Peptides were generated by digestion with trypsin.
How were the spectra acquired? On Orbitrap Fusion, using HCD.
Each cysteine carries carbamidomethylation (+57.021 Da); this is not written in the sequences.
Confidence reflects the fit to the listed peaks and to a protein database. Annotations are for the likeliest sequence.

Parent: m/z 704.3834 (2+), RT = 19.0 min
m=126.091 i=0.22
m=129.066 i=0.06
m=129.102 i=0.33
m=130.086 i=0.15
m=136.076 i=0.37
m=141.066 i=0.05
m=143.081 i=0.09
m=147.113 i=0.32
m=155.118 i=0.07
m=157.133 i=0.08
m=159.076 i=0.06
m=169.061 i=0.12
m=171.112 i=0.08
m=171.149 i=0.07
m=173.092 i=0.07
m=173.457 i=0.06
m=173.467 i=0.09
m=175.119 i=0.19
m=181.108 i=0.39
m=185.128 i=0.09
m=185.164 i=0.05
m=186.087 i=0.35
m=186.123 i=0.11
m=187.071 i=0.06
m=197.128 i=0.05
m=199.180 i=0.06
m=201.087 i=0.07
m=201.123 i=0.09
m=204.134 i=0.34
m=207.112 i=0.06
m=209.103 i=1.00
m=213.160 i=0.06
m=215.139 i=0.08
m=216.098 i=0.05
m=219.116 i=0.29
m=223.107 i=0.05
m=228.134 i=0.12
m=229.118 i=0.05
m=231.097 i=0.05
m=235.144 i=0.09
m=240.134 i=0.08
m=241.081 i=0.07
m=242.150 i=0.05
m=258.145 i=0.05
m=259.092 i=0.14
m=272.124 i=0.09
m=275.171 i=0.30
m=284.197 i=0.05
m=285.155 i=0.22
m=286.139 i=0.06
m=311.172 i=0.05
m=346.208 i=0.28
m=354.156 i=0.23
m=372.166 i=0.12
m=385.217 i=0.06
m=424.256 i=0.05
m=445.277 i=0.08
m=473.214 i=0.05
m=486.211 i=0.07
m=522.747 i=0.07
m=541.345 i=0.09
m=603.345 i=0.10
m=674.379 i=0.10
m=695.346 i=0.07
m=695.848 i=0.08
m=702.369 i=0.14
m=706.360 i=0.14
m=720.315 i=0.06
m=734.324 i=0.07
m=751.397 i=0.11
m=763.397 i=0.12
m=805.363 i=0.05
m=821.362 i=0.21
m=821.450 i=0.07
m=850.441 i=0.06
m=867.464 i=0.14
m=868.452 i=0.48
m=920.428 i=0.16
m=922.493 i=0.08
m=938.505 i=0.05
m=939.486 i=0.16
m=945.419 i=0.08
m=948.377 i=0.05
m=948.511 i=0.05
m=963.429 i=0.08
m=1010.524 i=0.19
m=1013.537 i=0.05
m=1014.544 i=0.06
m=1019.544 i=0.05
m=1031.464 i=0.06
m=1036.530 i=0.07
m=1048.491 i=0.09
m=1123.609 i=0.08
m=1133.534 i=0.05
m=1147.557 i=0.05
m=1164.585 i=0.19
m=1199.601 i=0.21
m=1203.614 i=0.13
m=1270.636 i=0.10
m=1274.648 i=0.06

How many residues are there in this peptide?
Number of residues: 14.

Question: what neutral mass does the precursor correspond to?
The calculation (m/z − 1.00728) × 2 returns 1406.752 Da.

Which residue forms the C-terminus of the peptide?
Lysine, K.

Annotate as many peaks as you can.
y1 (147.113); y3 (385.217); y8 (868.452); y9 (939.486); y10 (1010.524); y11 (1123.609); b2 (186.087); b3 (285.155); y1-H2O (129.102); y1-NH3 (130.086); y8-H2O (850.441); b2-NH3 (169.061)

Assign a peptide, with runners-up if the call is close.
GQVLAAPGSIQ(deam)THK
Reliability: 0.95

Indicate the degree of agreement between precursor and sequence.
Calculated m/z 704.3832 implies an error of +0.3 ppm.

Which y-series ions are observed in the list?
y1, y3, y8, y9, y10 and y11.

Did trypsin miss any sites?
There are none.

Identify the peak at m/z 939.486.
The peak at m/z 939.486 is assigned to y9, which represents the last 9 residues (APGSIQTHK), charge 1+.